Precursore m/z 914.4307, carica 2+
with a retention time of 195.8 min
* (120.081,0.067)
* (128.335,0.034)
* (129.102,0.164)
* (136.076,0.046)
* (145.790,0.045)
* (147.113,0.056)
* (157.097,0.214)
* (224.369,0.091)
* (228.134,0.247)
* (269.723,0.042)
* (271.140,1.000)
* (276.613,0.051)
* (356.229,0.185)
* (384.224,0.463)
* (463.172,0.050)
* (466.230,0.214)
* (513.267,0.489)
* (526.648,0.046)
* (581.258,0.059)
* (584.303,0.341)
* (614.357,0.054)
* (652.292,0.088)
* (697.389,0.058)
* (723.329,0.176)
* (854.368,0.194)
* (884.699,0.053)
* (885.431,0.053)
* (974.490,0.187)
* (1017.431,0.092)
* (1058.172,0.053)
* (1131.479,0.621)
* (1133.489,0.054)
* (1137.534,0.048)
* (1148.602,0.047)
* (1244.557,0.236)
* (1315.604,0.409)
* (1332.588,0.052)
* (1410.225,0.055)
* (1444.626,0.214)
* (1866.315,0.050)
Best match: [Carbamyl]-LNLEAINYMAADGDFK, almost certain
PTMs: carbamylation on the N-terminus
Elemental formula: C80H122N20O27S
Monoisotopic mass: 1826.8509 Da
Intensity explained: 87%
From protein: Galectin-1 (LGALS1, P09382)
Position in protein: 113-128
Taxon: Homo sapiens
Precursor neutral mass: 1826.847 Da
Fragment assignments:
120.081 → imm. F
129.102 → a1+
136.076 → imm. Y
147.113 → y1+
157.097 → b1+
228.134 → internal NL
271.140 → b2+
356.229 → a3+
384.224 → b3+
466.230 → y4+
513.267 → b4+
581.258 → y5+
584.303 → b5+
652.292 → y6+
697.389 → b6+
723.329 → y7+
854.368 → y8+
974.490 → b8+
1017.431 → y9+
1131.479 → y10+
1244.557 → y11+
1315.604 → y12+
1444.626 → y13+

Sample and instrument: The biological material was derived from Homo sapiens. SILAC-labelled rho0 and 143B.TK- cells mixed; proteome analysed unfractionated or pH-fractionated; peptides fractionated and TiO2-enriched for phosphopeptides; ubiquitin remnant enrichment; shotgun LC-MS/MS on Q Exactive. Sample conditions: material: cells; strain: 143B.TK- and its rho0 derivative (mixed); method: SILAC labelling, Q Exactive; silac mix: rho0 cells versus parental 143B.TK- cells. Protein cleavage by trypsin. The spectra were recorded with HCD fragmentation.